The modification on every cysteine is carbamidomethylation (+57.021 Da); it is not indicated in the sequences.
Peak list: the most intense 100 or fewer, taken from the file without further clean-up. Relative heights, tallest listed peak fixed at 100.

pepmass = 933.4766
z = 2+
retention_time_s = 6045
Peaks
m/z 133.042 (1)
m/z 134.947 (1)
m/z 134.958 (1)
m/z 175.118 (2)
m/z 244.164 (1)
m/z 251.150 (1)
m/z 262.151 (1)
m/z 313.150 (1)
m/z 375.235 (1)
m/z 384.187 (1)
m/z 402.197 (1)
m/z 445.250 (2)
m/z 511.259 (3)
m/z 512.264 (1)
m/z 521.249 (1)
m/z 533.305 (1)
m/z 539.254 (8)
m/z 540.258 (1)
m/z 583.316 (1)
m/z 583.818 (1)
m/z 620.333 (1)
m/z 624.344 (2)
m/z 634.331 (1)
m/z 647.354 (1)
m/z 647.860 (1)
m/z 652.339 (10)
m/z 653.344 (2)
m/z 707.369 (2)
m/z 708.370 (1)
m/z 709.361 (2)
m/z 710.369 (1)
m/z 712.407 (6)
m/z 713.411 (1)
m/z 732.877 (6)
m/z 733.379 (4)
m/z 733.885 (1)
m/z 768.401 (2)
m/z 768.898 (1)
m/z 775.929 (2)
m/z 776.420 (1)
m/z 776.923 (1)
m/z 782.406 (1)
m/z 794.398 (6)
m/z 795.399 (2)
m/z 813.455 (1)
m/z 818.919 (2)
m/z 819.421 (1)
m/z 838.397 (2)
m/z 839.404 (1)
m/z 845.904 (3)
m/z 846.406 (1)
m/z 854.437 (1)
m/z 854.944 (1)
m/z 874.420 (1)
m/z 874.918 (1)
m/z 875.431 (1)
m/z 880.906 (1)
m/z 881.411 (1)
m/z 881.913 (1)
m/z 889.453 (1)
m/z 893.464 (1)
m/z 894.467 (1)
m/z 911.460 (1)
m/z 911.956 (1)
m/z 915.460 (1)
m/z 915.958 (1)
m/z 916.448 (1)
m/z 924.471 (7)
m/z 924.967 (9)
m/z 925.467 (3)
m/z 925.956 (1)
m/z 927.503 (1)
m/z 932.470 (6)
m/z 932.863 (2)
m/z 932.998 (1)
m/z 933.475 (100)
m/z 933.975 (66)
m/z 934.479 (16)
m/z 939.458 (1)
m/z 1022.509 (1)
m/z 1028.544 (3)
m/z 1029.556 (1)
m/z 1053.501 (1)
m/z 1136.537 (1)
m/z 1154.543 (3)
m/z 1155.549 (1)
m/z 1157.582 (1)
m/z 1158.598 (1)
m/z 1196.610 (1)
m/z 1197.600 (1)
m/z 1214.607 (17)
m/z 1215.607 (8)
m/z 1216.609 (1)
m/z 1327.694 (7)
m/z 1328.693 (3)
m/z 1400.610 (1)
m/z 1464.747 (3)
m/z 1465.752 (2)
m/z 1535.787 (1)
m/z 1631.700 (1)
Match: ASATAHIGETNTPGLGGK(+27.99)R, probability 0.90
Monoisotopic mass: 1864.9391 Da
Matched intensity: 86%
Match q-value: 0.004
Measured neutral mass: 1864.939 Da
Residues whose order the peaks leave open: A1-S2, P13-L15, G16-K18
Peak labels: 175.12 is y1 | 251.15 is int. HI | 313.15 is b4-H2O | 384.19 is b5-H2O | 402.20 is b5 | 445.25 is y4 | 511.26 is a6 | 512.26 is a6 iso1 | 521.25 is b6-H2O | 539.25 is b6 | 540.26 is b6 iso1 | 624.34 is a7 | 634.33 is b7-H2O | 652.34 is b7 | 653.34 is b7 iso1 | 709.36 is b8 | 710.37 is b8 iso1 | 712.41 is y7 | 713.41 is y7 iso1 | 732.88 is y14^2+ | 733.38 is y14^2+ iso1 | 733.89 is y14^2+ iso2 | 768.40 is y15^2+ | 768.90 is y15^2+ iso1 | 813.46 is y8 | 818.92 is y16^2+ | 819.42 is y16^2+ iso1 | 838.40 is b9 | 839.40 is b9 iso1 | 854.44 is y17^2+ | 854.94 is y17^2+ iso1 | 911.46 is a10 | 924.47 is precursor-H2O^2+ | 924.97 is precursor-NH3^2+ | 925.47 is precursor-NH3^2+ iso1 | 927.50 is y9 | 933.48 is precursor^2+ | 933.98 is precursor^2+ iso1 | 934.48 is precursor^2+ iso2 | 939.46 is b10 | 1028.54 is y10 | 1029.56 is y10 iso1 | 1053.50 is b11 | 1136.54 is b12-H2O | 1154.54 is b12 | 1155.55 is b12 iso1 | 1157.58 is y11 | 1196.61 is y12-H2O | 1214.61 is y12 | 1215.61 is y12 iso1 | 1216.61 is y12 iso2 | 1327.69 is y13 | 1328.69 is y13 iso1 | 1464.75 is y14 | 1465.75 is y14 iso1 | 1535.79 is y15

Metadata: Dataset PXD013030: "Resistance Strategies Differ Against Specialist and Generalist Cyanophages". Conditions of this sample: organism: Synechococcus; treatment: cyanophage infection. Digestion was done with trypsin. Setup: Q Exactive, HCD.